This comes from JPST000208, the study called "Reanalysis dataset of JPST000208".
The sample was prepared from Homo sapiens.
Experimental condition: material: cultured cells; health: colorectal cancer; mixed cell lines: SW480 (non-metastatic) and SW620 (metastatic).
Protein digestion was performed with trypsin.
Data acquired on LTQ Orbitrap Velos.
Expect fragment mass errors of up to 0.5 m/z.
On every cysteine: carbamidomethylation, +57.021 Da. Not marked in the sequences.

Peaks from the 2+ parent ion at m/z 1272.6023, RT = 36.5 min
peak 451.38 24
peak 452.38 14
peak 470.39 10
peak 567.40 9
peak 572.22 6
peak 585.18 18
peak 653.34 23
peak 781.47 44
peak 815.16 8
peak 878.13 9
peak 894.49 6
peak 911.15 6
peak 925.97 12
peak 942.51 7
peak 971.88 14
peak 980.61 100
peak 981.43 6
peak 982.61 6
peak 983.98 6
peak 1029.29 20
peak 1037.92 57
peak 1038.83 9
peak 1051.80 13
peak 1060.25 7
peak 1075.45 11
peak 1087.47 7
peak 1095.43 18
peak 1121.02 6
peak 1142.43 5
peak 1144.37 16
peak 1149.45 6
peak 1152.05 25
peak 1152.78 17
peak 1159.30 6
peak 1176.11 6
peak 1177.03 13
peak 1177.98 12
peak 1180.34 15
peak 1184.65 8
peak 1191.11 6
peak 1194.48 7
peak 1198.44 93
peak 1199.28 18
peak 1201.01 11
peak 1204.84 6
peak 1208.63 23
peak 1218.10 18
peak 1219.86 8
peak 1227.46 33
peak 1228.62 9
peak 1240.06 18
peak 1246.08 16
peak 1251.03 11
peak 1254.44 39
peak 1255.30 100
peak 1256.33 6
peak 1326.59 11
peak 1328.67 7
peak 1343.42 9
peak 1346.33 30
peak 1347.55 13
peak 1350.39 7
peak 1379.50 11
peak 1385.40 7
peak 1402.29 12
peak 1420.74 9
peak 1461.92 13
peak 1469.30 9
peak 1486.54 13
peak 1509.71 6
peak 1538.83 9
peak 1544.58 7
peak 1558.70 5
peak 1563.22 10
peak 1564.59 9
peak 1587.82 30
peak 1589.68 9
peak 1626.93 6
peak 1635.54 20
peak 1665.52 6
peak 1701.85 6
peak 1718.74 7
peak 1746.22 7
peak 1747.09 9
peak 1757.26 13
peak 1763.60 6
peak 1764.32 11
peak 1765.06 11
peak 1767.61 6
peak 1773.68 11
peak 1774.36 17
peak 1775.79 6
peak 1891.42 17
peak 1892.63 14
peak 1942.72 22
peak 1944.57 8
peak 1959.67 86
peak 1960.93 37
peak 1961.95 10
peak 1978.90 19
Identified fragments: y3 +YIR at 451.38; y5 +SD at 653.34; y6 +K at 781.47; y10 at 1198.44; y11 +K at 1326.59; y12 +C at 1486.54; y13 +T at 1587.82; y15 +GE at 1773.68; y16 +W at 1959.67; y16++ at 980.61; y17++ +D at 1037.92; y18++ +D at 1095.43; y19++ +L at 1152.05; y20++ +I at 1208.63; b4 at 470.39; b5 +D at 585.18; b11 at 1346.33; b15 at 1763.60; b17 +KS at 1978.90; y16-NH3 at 1942.72; b5-H2O at 567.40; b11-H2O at 1328.67; b12-H2O at 1385.40; b17-H2O at 1960.93; y10 iso1 at 1199.28; b17-H2O iso1 at 1961.95
Best candidate: KILDDWGETCKGCAEKSDYIR [0.99]
PTMs: only the fixed ones | Calculated mass: 2543.1785 Da | Precursor error: +4.6 ppm | Matched intensity: 47% | Backbone bonds with an ion: 14 of 20 | From protein: Mesencephalic astrocyte-derived neurotrophic factor (MANF, P55145) | Species: Homo sapiens | Neutral mass: 2543.190 Da | Residues the ladder does not order: G7-E8, G12-E15, Y19-R21